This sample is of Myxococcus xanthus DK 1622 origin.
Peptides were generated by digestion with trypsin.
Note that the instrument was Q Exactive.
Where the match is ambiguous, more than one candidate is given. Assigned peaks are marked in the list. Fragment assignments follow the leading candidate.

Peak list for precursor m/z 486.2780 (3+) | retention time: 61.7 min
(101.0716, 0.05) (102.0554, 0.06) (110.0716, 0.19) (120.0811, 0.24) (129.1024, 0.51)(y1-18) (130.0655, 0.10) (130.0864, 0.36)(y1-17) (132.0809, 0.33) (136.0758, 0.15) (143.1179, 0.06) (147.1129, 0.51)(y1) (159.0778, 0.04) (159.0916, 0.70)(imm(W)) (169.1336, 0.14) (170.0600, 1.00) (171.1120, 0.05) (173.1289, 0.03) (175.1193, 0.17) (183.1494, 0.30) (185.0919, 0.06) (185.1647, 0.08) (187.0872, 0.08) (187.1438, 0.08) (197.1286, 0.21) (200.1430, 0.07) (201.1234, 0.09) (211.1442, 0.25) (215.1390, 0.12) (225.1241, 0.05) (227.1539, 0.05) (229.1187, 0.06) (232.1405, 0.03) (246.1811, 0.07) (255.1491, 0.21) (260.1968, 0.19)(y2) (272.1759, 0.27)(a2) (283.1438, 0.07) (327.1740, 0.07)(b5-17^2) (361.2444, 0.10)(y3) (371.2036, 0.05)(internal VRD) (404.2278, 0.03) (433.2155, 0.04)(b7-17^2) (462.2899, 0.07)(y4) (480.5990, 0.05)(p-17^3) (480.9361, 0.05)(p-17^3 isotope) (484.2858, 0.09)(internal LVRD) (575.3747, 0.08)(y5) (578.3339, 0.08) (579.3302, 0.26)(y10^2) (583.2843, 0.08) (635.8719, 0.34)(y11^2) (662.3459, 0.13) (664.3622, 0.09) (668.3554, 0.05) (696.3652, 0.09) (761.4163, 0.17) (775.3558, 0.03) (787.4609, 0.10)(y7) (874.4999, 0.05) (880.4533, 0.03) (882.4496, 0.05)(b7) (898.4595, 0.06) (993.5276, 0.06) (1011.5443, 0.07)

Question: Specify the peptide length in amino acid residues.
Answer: It has 12 residues.

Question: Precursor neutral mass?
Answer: Multiplying (m/z − 1.00728) by 3 gives a neutral mass of 1455.812 Da.

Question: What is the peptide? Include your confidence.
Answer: WLVRDPDLTTLK
Confidence: 0.99